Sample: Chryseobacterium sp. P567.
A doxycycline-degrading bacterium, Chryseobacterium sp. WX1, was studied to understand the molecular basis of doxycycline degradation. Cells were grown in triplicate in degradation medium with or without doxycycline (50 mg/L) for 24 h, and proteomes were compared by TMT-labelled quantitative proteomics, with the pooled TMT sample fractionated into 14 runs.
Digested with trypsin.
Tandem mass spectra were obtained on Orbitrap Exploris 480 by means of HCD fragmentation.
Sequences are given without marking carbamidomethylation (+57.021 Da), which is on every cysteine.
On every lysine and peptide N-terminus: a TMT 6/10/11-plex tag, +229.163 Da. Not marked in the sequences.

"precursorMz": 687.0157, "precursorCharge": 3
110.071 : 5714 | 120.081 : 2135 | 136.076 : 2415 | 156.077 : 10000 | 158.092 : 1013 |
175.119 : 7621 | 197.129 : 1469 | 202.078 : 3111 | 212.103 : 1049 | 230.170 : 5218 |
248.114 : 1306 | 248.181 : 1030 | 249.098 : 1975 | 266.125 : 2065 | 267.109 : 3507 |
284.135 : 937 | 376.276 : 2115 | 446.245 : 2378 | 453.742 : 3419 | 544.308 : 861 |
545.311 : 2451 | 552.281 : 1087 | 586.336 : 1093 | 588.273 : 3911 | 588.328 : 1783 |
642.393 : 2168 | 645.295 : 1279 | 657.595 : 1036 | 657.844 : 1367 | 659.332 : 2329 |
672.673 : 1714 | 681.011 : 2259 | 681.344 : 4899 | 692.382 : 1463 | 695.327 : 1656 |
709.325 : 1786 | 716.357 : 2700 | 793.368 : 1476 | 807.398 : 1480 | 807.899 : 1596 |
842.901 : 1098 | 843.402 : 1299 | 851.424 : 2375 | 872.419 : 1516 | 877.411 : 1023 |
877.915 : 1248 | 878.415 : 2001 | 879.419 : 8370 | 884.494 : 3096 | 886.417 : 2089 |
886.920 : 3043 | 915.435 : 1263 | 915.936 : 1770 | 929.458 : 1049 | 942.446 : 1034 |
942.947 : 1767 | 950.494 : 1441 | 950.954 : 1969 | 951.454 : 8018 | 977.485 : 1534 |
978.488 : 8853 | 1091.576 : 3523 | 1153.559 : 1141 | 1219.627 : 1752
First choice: SEVFSTASDNQPAVSIR plus a sodium ion in place of a proton (+21.982 Da), site not determined
Estimated probability: 0.40
Not ruled out: other (confidence 0.60)
Observed mass: 2058.025 Da
Assigned peaks: imm. F at 120.081 | y1-NH3 at 158.092 | y1 at 175.119 | cleaved tag at 230.170 | b2 at 446.245 | b3 at 545.311 | y6 at 642.393 | p-H2O+++ at 681.011 | p-NH3+++ at 681.344 | b4 at 692.382 | y15++ at 807.398 | y15++ iso1 at 807.899 | y8 at 884.494